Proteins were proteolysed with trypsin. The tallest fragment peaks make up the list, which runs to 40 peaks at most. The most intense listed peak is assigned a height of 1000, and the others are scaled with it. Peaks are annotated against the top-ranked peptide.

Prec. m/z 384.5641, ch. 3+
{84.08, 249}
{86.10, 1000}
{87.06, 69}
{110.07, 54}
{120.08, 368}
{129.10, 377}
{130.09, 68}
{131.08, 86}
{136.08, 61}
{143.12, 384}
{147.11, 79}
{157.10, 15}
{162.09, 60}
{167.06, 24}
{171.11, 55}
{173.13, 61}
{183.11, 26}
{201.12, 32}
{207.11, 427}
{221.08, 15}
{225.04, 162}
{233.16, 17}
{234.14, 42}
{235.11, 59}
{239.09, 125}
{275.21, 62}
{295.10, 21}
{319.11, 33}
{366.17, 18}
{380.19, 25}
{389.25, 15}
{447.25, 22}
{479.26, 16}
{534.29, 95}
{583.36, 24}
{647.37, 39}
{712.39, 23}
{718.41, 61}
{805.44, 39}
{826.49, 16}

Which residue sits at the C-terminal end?
K, that is, lysine.

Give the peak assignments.
  147.11 y1 +K
  234.14 y2 +S
  583.36 y5 +HVL
  712.39 y6 +E
  171.11 b2 +GI
  129.10 y1-H2O
  130.09 y1-NH3
  143.12 a2
  366.17 int(EHV)
  380.19 int(IEH)
  479.26 int(VIEH)
  84.08 immonium K-NH3
  86.10 immonium L/I
  110.07 immonium H

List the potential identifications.
GIGVIEHVLSK [near certain]
Looks chimeric with: SFLSALSGDKK (3+), giving b2 235.11, y2 275.21, y5 534.29, y6 647.37, y7 718.41, y8 805.44